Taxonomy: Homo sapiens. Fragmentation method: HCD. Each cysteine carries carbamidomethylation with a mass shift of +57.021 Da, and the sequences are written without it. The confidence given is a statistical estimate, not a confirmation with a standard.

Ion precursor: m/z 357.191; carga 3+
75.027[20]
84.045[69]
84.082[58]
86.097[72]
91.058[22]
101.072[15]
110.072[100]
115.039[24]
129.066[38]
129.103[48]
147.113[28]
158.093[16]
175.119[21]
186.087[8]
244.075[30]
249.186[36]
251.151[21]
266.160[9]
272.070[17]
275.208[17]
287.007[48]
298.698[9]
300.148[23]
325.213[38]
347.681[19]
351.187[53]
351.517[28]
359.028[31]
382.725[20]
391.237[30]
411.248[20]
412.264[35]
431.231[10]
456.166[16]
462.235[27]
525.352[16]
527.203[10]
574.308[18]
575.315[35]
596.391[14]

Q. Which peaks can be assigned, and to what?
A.
- 147.113: y1+ +K
- 275.208: y2+ +K
- 412.264: y3+ +H
- 525.352: y4+ +I
- 596.391: y5+ +A
- 298.698: y5++
- 391.237: y7++ +NA
- 462.235: b8++
- 129.103: y1-H2O+
- 382.725: y7-NH3++
- 272.070: b2-NH3+
- 456.166: b4-H2O+
- 527.203: b5-H2O+
- 101.072: a1+
- 351.187: precursor-H2O+++
- 351.517: precursor-NH3+++
- 158.093: internal NA-CO
- 186.087: internal NA
- 251.151: internal IH
- 266.160: internal HK
- 84.045: Q-NH3 immonium
- 84.082: K-NH3 immonium
- 86.097: L/I immonium
- 110.072: H immonium

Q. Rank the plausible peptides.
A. {"QCNAAIHKK": "99%"}

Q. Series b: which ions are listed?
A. b8.

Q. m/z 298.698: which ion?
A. m/z 298.698 = y5++; the last 5 residues (AIHKK), charge 2+.

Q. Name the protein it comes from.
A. Protein kinase C delta type (PRKCD, Q05655), residues 191 to 199; it is shared, with other genes numbering 1.

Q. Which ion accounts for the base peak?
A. Peak m/z 110.072 -> H immonium: the immonium ion of histidine.